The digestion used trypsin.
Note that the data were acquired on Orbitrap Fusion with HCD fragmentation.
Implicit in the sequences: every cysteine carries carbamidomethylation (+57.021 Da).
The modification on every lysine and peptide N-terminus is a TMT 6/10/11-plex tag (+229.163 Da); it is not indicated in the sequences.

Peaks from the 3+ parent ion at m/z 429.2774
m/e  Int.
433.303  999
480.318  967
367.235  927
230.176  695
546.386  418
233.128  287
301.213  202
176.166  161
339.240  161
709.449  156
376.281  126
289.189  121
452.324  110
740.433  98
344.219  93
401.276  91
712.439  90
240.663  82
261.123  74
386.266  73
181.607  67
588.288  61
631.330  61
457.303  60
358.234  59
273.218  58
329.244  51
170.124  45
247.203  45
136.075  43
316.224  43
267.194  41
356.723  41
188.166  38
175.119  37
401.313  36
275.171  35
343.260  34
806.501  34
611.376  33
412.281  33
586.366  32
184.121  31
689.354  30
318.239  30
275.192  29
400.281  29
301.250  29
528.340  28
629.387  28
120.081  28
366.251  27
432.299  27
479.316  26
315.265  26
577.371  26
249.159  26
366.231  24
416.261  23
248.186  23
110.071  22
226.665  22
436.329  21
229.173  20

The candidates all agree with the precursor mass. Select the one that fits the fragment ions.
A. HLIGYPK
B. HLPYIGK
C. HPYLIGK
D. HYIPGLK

HLPYIGK, option B. Matching the b and y ions to the spectrum gives 6 for A, 12 for B, 6 for C and 5 for D.

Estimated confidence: 99%
Peaks accounted for:
  110.071 immonium H
  136.075 immonium Y
  184.121 b1^2+
  240.663 b2^2+
  289.189 b3^2+
  339.240 a1
  367.235 b1
  376.281 y1
  433.303 y2
  452.324 a2
  480.318 b2
  546.386 y3
  577.371 b3
  709.449 y4
  712.439 a4
  740.433 b4
  806.501 y5